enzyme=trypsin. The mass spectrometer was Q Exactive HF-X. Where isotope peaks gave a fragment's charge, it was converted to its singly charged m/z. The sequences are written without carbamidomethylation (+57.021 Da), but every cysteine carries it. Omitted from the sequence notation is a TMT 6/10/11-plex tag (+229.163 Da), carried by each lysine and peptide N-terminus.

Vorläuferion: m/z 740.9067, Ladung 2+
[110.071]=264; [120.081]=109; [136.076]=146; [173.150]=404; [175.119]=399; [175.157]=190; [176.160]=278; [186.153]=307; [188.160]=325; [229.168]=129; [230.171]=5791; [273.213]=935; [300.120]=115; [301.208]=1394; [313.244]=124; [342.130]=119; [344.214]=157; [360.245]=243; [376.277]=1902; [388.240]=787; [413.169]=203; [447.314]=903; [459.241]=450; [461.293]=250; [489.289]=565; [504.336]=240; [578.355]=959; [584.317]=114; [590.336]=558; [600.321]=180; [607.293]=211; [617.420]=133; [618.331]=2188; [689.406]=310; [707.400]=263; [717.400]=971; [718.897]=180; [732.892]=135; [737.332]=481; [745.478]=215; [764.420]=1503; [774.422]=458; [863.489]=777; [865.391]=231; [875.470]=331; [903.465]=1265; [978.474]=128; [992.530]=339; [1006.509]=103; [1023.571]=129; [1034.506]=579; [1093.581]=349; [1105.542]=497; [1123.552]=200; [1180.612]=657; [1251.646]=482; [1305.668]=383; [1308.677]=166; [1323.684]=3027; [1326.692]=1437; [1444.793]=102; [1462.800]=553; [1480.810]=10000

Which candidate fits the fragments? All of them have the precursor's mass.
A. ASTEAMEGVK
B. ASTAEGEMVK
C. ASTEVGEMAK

(C)
Series b and y, matched ions: 10 for A, 8 for B and 18 for C.

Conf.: 99%
Fragment ions: 376.277 (y(1)) | 447.314 (y(2)) | 578.355 (y(3)) | 707.400 (y(4)) | 764.420 (y(5)) | 863.489 (y(6)) | 992.530 (y(7)) | 1093.581 (y(8)) | 1180.612 (y(9)) | 301.208 (b(1)) | 388.240 (b(2)) | 489.289 (b(3)) | 618.331 (b(4)) | 717.400 (b(5)) | 774.422 (b(6)) | 903.465 (b(7)) | 1034.506 (b(8)) | 1105.542 (b(9)) | 600.321 (b(4)-H2O) | 273.213 (a(1)) | 360.245 (a(2)) | 461.293 (a(3)) | 590.336 (a(4)) | 689.406 (a(5)) | 875.470 (a(7)) | 1006.509 (a(8)) | 1480.810 (p) | 230.171 (intact tag)